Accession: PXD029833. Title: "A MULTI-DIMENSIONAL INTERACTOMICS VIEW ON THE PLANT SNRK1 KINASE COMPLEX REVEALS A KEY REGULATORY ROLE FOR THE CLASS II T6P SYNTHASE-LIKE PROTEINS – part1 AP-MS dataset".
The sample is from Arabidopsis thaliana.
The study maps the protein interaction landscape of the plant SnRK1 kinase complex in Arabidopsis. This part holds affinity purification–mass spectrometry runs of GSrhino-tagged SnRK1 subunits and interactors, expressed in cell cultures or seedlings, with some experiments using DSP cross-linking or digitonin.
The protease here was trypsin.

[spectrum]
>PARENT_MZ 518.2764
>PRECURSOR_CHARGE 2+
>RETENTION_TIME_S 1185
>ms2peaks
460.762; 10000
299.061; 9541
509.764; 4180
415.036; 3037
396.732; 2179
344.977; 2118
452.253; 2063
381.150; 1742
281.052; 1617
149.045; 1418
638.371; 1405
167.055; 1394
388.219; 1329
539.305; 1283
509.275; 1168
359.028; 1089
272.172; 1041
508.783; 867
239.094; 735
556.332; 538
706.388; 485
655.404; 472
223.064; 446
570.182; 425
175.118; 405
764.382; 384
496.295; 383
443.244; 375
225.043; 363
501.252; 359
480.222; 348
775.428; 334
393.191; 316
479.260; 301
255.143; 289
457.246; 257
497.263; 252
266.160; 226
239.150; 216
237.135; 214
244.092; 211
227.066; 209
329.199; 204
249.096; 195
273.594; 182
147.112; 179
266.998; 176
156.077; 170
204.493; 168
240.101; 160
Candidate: DQHVQRPR [99%]
Elemental formula: C42H70N18O13
Monoisotopic mass: 1034.5370 Da
Bond coverage: 6 of 7
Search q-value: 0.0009
Measured neutral mass: 1034.538 Da
Order not fixed by the main ion series: Q5-R6
Peaks accounted for: 175.12 y1; 227.07 b2-17; 237.14 int. HV; 244.09 b2; 255.14 y2-17; 272.17 y2; 381.15 b3; 388.22 y6-17^2; 396.73 y6^2; 452.25 y7-17^2; 460.76 y7^2; 480.22 b4; 509.28 p-18^2; 509.76 p-17^2; 539.31 y4-17; 556.33 y4; 638.37 y5-17; 655.40 y5; 764.38 b6; 775.43 y6-17